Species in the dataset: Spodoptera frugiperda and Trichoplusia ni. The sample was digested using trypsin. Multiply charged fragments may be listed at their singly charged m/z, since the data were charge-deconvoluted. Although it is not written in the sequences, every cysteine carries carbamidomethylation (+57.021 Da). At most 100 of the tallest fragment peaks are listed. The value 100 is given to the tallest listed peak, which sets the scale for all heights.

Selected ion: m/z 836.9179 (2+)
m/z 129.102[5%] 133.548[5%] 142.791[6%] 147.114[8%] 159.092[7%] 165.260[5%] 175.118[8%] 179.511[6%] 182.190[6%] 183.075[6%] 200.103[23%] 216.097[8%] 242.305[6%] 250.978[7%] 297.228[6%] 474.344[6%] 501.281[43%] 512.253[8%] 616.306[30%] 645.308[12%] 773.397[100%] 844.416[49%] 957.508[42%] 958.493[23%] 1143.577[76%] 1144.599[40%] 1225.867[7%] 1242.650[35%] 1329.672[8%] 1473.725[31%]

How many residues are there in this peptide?
A total of 16 residues.

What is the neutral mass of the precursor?
Evaluating 2 × (m/z − 1.00728) gives 1671.821 Da.

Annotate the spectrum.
{"175.118": "y1", "501.281": "y5", "616.306": "y6", "844.416": "y8", "957.508": "y9", "1143.577": "y10", "1242.650": "y11", "1329.672": "y12", "1473.725": "y14", "200.103": "b2", "183.075": "b2-17", "512.253": "b6-18", "216.097": "internal QS", "159.092": "immonium W"}

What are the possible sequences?
AQSGSVWIVEN[+0.9840]GTPAR
P(correct): 98%

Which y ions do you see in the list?
y1, y5, y6, y8, y9, y10, y11, y12 and y14.

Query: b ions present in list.
b2.

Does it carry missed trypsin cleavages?
Zero.

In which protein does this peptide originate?
15-hydroxyprostaglandin dehydrogenase [NAD(+)] (LOC113498161, A0A7E5VZY3, Trichoplusia ni), residues 233 to 248.